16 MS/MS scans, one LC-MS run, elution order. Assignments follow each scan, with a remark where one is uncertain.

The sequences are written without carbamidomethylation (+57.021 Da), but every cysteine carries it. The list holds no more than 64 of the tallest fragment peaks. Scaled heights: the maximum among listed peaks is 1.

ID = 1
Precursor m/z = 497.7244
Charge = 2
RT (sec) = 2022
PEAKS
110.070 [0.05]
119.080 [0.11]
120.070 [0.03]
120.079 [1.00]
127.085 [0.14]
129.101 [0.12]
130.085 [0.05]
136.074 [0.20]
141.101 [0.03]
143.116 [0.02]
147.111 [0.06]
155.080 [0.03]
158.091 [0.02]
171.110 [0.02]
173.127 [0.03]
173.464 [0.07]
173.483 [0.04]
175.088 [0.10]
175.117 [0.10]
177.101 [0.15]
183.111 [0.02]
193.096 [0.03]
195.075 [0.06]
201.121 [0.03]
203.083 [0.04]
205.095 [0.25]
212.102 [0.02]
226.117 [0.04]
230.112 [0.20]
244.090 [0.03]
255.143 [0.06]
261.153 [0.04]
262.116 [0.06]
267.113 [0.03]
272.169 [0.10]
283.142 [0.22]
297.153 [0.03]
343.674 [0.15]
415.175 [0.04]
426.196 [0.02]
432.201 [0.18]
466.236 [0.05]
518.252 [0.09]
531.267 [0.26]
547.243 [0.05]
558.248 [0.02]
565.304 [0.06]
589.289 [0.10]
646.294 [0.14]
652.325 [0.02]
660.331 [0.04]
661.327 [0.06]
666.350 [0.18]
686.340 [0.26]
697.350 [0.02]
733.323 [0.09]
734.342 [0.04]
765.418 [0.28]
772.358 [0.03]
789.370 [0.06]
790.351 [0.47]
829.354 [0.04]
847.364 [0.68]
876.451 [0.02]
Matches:
- FGGSDVCPR	99%
Mods: only the fixed ones
Theoretical neutral mass: 993.4338 Da
Intensity explained: 51%
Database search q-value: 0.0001
Ion assignments: 120.08 is imm(F), 158.09 is y_1-17, 175.12 is y_1, 177.10 is a_2, 205.10 is b_2, 255.14 is y_2-17, 262.12 is b_3, 272.17 is y_2, 415.18 is y_3-17, 432.20 is y_3, 531.27 is y_4, 646.29 is y_5, 733.32 is y_6, 790.35 is y_7, 829.35 is y_8-18, 847.36 is y_8

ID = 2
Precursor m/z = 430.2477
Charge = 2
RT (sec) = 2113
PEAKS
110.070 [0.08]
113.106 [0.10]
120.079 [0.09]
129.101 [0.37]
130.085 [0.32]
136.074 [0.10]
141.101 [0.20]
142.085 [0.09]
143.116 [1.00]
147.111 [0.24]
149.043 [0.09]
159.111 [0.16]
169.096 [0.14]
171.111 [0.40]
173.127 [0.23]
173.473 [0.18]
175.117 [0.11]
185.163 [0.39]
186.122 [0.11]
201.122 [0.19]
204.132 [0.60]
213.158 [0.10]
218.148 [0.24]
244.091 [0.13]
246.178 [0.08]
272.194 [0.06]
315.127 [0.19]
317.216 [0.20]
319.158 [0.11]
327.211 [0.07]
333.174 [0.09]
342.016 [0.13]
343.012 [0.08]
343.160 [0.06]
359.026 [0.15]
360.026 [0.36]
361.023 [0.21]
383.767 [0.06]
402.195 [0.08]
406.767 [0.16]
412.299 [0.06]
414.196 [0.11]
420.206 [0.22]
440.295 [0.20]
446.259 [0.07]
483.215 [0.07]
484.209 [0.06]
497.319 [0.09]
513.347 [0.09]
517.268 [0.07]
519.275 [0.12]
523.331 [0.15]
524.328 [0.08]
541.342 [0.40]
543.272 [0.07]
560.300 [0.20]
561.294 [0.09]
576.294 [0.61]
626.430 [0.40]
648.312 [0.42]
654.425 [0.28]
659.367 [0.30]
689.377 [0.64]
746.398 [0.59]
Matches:
- AVLGVSDAK	99%
Mods: none
Theoretical neutral mass: 858.4811 Da
Intensity explained: 34%
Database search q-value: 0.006
Ion assignments: 129.10 is y_1-18, 130.09 is y_1-17, 143.12 is a_2, 147.11 is y_1, 171.11 is b_2, 201.12 is y_2-17, 218.15 is y_2, 333.17 is y_3, 402.20 is y_4-18, 420.21 is y_4, 519.28 is y_5, 576.29 is y_6, 689.38 is y_7

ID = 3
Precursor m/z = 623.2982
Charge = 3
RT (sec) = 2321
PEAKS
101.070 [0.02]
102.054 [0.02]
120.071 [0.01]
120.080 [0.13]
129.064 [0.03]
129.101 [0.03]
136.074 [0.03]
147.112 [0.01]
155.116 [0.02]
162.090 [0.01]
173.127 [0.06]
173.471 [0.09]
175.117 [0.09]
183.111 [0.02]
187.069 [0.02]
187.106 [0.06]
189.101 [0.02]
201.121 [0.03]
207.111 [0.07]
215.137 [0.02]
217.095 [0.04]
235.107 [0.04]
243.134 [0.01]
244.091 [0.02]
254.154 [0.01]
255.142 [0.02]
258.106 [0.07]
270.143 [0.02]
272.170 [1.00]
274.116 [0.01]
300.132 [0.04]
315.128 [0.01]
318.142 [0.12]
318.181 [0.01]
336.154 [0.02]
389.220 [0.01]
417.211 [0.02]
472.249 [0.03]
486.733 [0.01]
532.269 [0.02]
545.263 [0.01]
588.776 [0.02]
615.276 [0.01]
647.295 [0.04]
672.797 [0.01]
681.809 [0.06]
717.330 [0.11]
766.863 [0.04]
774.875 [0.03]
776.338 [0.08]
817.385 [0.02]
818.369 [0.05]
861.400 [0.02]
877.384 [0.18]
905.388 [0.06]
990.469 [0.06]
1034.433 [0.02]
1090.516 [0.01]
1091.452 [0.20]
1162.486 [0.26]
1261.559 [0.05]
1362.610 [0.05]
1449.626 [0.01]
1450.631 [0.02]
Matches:
- FSTVAGESGSSDTVRDPR	90%
Mods: none
Theoretical neutral mass: 1866.8708 Da
Intensity explained: 60%
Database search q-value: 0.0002
Ion assignments: 101.07 is int AG-28, 102.05 is imm(E), 120.08 is imm(F), 129.06 is int AG, 173.13 is int TV-28, 175.12 is y_1, 183.11 is int TV-18, 187.07 is int GE, 201.12 is int TV, 207.11 is a_2, 217.10 is b_2-18, 235.11 is b_2, 255.14 is y_2-17, 258.11 is int AGE, 272.17 is y_2, 318.14 is b_3-18, 336.15 is b_3, 417.21 is b_4-18, 472.25 is int DTVR, 545.26 is y_10^2, 588.78 is y_11^2, 672.80 is y_13-18^2, 681.81 is y_13^2, 717.33 is y_14^2, 766.86 is y_15^2, 817.39 is y_16^2, 818.37 is b_9-18, 905.39 is b_10-18, 1362.61 is y_13

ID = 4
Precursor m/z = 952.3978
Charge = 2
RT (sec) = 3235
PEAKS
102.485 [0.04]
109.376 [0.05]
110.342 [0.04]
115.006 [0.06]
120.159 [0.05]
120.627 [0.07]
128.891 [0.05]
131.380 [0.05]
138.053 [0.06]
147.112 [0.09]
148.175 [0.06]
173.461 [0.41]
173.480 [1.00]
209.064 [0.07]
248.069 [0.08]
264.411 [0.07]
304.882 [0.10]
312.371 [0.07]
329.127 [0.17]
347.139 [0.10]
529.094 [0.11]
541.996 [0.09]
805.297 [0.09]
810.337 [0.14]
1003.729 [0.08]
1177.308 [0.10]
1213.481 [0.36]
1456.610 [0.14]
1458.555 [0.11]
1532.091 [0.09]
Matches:
- CSVTGWGNTMSSTADSDK	90%
Mods: only the fixed ones
Theoretical neutral mass: 1902.7724 Da
Intensity explained: 27%
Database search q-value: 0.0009
Ion assignments: 147.11 is y_1, 248.07 is b_2, 329.13 is b_3-18, 347.14 is b_3, 810.34 is y_8, 1213.48 is y_12, 1456.61 is y_14

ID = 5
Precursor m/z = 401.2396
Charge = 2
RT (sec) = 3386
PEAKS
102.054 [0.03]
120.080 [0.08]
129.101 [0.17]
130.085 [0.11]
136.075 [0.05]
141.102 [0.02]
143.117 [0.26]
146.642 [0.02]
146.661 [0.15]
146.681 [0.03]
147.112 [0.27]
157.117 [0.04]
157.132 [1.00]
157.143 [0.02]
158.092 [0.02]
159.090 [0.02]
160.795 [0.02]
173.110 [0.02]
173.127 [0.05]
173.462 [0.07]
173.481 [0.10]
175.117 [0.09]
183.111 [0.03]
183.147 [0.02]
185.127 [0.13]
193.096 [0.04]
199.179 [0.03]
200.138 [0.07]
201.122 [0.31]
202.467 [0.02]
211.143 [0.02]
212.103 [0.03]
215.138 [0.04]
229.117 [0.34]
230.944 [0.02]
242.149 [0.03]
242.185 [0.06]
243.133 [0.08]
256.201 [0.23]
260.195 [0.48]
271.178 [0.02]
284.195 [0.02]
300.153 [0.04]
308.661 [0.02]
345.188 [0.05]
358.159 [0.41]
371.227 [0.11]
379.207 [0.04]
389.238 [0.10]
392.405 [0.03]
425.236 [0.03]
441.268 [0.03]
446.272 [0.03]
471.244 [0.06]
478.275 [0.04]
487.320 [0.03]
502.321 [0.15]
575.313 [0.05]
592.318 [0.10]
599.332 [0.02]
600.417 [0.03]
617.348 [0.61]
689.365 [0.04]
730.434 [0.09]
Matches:
- ALDLELK	99%
Mods: none
Theoretical neutral mass: 800.4644 Da
Intensity explained: 68%
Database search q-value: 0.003
Ion assignments: 102.05 is imm(E), 129.10 is y_1-18, 130.09 is y_1-17, 147.11 is y_1, 157.13 is a_2, 185.13 is b_2, 201.12 is int LD-28, 215.14 is int LE-28, 229.12 is int LD, 242.19 is y_2-18, 243.13 is int LE, 260.20 is y_2, 300.15 is b_3, 358.16 is int DLE, 371.23 is y_3-18, 389.24 is y_3, 471.24 is int LDLE, 502.32 is y_4, 599.33 is y_5-18, 617.35 is y_5, 730.43 is y_6

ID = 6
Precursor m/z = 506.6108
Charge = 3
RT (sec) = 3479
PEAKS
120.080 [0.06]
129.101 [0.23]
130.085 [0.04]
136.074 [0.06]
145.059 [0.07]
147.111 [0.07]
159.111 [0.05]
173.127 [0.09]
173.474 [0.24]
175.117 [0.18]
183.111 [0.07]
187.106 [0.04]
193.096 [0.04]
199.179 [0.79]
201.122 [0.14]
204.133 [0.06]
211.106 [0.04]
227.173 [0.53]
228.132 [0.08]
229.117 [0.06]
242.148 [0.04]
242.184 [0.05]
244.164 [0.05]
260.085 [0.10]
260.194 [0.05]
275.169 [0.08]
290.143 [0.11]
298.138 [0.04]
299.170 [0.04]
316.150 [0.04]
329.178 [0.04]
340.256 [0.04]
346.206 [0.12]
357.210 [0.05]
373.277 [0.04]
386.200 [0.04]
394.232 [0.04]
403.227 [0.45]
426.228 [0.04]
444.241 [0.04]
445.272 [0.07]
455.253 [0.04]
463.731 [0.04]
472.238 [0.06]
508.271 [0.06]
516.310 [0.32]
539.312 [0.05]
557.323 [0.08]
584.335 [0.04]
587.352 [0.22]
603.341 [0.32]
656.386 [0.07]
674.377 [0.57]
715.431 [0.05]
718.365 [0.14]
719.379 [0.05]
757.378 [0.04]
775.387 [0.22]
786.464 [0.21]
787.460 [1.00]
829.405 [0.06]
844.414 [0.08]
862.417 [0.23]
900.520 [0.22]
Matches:
- LKDLSVSGDSLLDR	98%
Mods: none
Theoretical neutral mass: 1516.8097 Da
Intensity explained: 31%
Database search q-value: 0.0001
Ion assignments: 175.12 is y_1, 242.18 is b_2, 260.09 is int SGD, 290.14 is y_2, 298.14 is int DLS-18, 316.15 is int DLS, 357.21 is b_3, 386.20 is y_3-17, 403.23 is y_3, 444.24 is int KDLS, 472.24 is y_9-18^2, 516.31 is y_4, 539.31 is b_5-18, 557.32 is b_5, 603.34 is y_5, 656.39 is b_6, 718.37 is y_6, 757.38 is y_7-18, 775.39 is y_7, 844.41 is y_8-18, 862.42 is y_8
Apparently also in the isolation window: LLLSAAVAAGK (2+), giving 147.11 is y_1, 204.13 is y_2, 227.17 is b_2, 275.17 is y_3, 340.26 is b_3, 346.21 is y_4, 445.27 is y_5, 674.38 is y_8, 787.46 is y_9

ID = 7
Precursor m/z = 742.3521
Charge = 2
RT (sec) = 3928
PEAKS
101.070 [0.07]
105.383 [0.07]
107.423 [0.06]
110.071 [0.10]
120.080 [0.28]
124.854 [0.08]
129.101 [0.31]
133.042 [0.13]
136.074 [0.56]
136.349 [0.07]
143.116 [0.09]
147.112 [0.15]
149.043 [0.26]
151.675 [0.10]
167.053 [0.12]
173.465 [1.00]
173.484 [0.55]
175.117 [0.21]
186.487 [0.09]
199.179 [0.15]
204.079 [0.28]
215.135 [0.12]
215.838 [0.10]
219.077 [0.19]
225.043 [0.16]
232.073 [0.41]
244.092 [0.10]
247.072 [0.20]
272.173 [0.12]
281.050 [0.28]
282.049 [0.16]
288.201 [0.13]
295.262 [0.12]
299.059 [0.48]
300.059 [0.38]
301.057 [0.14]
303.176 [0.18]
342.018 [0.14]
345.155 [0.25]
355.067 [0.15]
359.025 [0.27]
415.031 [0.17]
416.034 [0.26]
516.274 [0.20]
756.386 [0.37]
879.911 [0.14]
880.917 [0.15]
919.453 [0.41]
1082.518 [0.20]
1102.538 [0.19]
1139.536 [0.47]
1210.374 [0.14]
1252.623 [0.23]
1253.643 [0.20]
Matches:
- CALGYYGNPLAER	99%
Mods: only the fixed ones
Theoretical neutral mass: 1482.6925 Da
Intensity explained: 30%
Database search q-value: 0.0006
Ion assignments: 133.04 is a_1, 136.07 is imm(Y), 175.12 is y_1, 204.08 is a_2, 232.07 is b_2, 345.16 is b_3, 756.39 is y_7, 919.45 is y_8, 1082.52 is y_9, 1139.54 is y_10, 1252.62 is y_11

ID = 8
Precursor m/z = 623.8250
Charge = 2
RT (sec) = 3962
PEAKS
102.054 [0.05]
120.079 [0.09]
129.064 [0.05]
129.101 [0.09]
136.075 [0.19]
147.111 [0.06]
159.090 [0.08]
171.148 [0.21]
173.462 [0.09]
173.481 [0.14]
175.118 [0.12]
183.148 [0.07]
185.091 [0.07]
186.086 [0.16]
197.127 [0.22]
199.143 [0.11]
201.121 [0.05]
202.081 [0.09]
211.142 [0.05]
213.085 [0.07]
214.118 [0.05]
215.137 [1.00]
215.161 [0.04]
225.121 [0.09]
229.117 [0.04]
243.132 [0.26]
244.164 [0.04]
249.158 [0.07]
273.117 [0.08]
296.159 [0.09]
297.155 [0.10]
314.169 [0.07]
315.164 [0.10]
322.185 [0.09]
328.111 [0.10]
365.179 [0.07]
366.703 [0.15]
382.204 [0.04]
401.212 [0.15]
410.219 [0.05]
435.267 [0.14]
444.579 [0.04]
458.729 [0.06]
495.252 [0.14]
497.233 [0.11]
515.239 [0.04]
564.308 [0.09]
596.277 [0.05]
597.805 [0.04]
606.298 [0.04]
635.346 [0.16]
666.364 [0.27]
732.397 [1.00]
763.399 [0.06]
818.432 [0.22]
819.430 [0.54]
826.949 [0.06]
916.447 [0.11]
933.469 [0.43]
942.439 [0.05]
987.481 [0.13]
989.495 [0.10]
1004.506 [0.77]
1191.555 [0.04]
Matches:
- EIANSPAELFR	99%
Mods: none
Theoretical neutral mass: 1245.6354 Da
Intensity explained: 66%
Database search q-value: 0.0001
Ion assignments: 102.05 is a_1, 120.08 is imm(F), 175.12 is y_1, 185.09 is int SP, 186.09 is int AN, 202.08 is int NS, 215.14 is a_2, 225.12 is b_2-18, 243.13 is b_2, 273.12 is int ANS, 296.16 is b_3-18, 314.17 is b_3, 322.19 is y_2, 366.70 is y_6^2, 401.21 is y_7-18^2, 410.22 is y_7^2, 435.27 is y_3, 458.73 is y_8-17^2, 497.23 is b_5-18, 515.24 is b_5, 564.31 is y_4, 635.35 is y_5, 732.40 is y_6, 819.43 is y_7, 916.45 is y_8-17, 933.47 is y_8, 987.48 is y_9-17, 1004.51 is y_9

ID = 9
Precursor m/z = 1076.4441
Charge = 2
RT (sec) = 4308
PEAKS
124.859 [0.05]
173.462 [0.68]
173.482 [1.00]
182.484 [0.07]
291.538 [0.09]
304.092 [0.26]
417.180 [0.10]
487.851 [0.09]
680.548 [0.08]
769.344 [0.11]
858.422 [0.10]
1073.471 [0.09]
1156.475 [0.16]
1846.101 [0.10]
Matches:
- DMGLYQCQGNSEMGFATDK	60%
- none of these	40%
Ion assignments: 304.09 is b_3, 417.18 is b_4, 769.34 is y_7, 1156.48 is y_11

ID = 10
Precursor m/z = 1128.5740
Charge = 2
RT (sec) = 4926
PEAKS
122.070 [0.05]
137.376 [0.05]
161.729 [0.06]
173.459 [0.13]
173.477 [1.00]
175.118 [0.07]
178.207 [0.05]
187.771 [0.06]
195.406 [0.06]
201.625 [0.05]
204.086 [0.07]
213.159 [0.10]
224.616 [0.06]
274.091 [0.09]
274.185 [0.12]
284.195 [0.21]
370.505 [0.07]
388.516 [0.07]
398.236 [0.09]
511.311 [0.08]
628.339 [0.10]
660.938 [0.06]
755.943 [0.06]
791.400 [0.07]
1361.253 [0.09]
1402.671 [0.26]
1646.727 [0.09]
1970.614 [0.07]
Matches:
- VIAINVEDPDASSLNSIEDVR	90%
Mods: none
Theoretical neutral mass: 2255.1281 Da
Intensity explained: 28%
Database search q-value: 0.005
Ion assignments: 175.12 is y_1, 213.16 is b_2, 274.19 is y_2, 284.20 is b_3, 398.24 is int AINV, 1402.67 is y_13, 1646.73 is y_15

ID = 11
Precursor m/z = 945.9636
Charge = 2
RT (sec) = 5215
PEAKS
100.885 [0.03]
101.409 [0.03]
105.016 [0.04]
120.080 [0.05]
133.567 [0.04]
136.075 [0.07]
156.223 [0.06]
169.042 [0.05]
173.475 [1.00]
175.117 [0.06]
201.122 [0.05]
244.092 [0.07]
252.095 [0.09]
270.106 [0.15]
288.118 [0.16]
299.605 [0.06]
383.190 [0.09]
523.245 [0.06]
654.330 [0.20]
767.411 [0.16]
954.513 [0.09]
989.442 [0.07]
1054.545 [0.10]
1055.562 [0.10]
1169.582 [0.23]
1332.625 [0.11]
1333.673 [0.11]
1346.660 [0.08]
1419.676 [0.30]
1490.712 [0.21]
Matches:
- EGTIASYDTSVIGFQFR	90%
Mods: none
Theoretical neutral mass: 1889.9159 Da
Intensity explained: 43%
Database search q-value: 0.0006
Ion assignments: 120.08 is imm(F), 136.08 is imm(Y), 175.12 is y_1, 270.11 is b_3-18, 288.12 is b_3, 383.19 is b_4-18, 654.33 is y_5, 767.41 is y_6, 1169.58 is y_10, 1419.68 is y_12, 1490.71 is y_13

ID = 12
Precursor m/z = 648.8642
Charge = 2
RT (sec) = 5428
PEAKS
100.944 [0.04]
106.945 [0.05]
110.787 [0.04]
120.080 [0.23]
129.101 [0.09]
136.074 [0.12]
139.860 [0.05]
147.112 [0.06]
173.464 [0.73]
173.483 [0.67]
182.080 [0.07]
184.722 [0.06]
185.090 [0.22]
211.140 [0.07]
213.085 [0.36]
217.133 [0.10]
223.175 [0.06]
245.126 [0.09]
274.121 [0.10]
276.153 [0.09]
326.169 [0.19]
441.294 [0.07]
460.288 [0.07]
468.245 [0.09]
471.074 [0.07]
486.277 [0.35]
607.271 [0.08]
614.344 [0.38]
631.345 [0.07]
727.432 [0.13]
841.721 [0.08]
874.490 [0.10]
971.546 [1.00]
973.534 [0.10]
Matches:
- DPIPFLPQLEK	99%
Mods: none
Theoretical neutral mass: 1295.7125 Da
Intensity explained: 57%
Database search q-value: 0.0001
Ion assignments: 120.08 is imm(F), 129.10 is y_1-18, 147.11 is y_1, 185.09 is a_2, 213.09 is b_2, 217.13 is int PF-28, 245.13 is int PF, 276.15 is y_2, 326.17 is b_3, 468.25 is int PQLE, 486.28 is y_8^2, 614.34 is y_5, 727.43 is y_6, 874.49 is y_7, 971.55 is y_8

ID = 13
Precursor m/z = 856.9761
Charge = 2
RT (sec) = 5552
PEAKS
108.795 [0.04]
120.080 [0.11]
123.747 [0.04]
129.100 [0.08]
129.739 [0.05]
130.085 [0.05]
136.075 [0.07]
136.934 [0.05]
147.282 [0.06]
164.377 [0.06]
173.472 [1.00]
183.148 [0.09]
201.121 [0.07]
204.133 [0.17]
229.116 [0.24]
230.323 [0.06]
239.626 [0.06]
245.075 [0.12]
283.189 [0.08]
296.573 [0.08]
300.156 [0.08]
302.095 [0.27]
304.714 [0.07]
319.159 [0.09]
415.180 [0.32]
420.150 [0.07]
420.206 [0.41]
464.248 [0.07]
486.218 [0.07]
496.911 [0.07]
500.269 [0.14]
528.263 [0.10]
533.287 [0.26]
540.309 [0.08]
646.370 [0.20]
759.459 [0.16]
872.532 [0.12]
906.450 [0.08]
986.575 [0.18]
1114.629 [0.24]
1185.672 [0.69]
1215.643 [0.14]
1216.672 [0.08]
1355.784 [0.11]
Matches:
- IDEGIAQNLLLITDGK	99%
Mods: none
Theoretical neutral mass: 1711.9356 Da
Intensity explained: 60%
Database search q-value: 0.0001
Ion assignments: 129.10 is y_1-18, 130.09 is y_1-17, 201.12 is a_2, 204.13 is y_2, 229.12 is b_2, 245.08 is int DE, 302.10 is int DEG, 319.16 is y_3, 415.18 is b_4, 420.21 is y_4, 500.27 is a_5, 528.26 is b_5, 533.29 is y_5, 646.37 is y_6, 759.46 is y_7, 872.53 is y_8, 986.58 is y_9, 1114.63 is y_10, 1185.67 is y_11, 1355.78 is y_13

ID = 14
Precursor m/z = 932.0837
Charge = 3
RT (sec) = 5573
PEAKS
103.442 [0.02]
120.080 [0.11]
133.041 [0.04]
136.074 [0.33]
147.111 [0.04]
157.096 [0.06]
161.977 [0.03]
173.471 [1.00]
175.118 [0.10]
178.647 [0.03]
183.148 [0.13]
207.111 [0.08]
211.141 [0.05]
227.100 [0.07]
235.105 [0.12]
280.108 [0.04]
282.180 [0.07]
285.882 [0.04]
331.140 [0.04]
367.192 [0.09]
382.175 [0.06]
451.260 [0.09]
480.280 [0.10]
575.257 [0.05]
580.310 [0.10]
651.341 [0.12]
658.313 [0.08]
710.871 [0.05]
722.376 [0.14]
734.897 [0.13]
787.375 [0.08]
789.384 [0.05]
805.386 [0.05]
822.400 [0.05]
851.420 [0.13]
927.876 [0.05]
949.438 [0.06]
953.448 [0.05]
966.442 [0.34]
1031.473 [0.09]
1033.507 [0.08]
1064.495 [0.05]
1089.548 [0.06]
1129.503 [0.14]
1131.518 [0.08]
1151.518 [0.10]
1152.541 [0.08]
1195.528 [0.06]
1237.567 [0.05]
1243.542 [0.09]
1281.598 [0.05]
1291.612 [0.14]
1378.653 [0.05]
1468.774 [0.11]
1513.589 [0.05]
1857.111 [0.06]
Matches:
- SPLSICFPEYAGDNNYDEAAEYIR	99%
Mods: only the fixed ones
Theoretical neutral mass: 2793.2228 Da
Intensity explained: 48%
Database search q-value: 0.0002
Ion assignments: 120.08 is imm(F), 133.04 is imm(C(cam)), 136.07 is imm(Y), 157.10 is a_2, 175.12 is y_1, 183.15 is int PL-28, 207.11 is int YA-28, 211.14 is int PL, 227.10 is int PE, 235.11 is int YA, 367.19 is b_4-18, 451.26 is y_3, 480.28 is b_5-18, 580.31 is y_4, 651.34 is y_5, 658.31 is b_6, 722.38 is y_6, 787.38 is b_7-18, 805.39 is b_7, 851.42 is y_7, 966.44 is y_8, 1031.47 is b_9, 1129.50 is y_9, 1243.54 is y_10

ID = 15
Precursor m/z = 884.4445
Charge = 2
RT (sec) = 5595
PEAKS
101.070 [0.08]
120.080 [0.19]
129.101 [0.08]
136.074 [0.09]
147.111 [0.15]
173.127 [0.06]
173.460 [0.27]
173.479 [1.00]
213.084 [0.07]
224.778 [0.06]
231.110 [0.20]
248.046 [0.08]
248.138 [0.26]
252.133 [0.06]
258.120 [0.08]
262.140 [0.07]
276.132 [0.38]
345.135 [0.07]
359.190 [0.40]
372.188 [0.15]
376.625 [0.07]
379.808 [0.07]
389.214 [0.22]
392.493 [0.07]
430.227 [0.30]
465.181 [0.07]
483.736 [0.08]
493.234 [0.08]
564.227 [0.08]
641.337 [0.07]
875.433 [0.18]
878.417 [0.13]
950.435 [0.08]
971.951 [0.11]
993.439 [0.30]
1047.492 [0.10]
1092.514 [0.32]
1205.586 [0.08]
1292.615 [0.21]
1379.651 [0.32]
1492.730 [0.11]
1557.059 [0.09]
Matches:
- QFISSLVDSFDVAPDK	99%
Mods: none
Theoretical neutral mass: 1766.8727 Da
Intensity explained: 59%
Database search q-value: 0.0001
Ion assignments: 101.07 is a_1, 120.08 is imm(F), 129.10 is y_1-18, 147.11 is y_1, 213.08 is int PD, 248.14 is a_2, 258.12 is b_2-18, 262.14 is y_2, 276.13 is b_2, 359.19 is y_3, 372.19 is b_3-17, 389.21 is b_3, 430.23 is y_4, 875.43 is p-18^2, 878.42 is y_8, 993.44 is y_9, 1092.51 is y_10, 1205.59 is y_11, 1292.62 is y_12, 1379.65 is y_13, 1492.73 is y_14

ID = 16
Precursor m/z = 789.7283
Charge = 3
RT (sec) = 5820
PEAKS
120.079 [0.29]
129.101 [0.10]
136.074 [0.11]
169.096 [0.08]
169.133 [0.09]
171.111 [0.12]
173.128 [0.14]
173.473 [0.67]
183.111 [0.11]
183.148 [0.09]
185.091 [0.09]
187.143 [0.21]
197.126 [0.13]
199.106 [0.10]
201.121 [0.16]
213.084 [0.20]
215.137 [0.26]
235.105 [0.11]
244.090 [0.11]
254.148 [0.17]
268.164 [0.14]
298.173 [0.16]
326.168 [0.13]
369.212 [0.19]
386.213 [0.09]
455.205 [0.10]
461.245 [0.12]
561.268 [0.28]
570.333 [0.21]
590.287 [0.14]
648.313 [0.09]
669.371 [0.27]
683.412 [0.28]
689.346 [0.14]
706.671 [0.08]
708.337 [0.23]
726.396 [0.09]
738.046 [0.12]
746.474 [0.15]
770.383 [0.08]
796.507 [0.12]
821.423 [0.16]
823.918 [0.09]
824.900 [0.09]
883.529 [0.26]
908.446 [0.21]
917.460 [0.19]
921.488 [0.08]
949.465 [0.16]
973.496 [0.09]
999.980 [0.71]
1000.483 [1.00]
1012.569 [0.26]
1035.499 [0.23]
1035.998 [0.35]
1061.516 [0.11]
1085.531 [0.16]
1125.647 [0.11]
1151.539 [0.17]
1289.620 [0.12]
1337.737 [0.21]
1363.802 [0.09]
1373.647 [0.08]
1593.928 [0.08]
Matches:
- TLFEDPVFPAVDQSLFSQGNR	90%
Mods: none
Theoretical neutral mass: 2366.1543 Da
Intensity explained: 19%
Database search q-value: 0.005
Ion assignments: 120.08 is imm(F), 187.14 is a_2, 197.13 is b_2-18, 215.14 is b_2, 561.27 is y_5, 708.34 is y_6, 821.42 is y_7, 823.92 is y_15-18^2, 908.45 is y_8, 949.47 is b_8, 1151.54 is y_10

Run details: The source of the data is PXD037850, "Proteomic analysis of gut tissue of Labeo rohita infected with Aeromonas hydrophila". Sample species: Labeo rohita. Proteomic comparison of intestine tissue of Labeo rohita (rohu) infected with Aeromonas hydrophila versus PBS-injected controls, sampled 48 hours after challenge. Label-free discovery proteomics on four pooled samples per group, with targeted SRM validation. SDS lysis, FASP trypsin digestion, C18 tip cleanup; 1 ug peptides on Easy-nLC 1200 with Orbitrap Fusion, 120 min gradient, DDA, label-free quantification. Recorded for this sample: material: intestine tissue; treatment: vehicle (PBS injection); time: 48 hours post infection. The protease here was trypsin. Fragmentation was carried out by HCD, with Orbitrap Fusion as the instrument.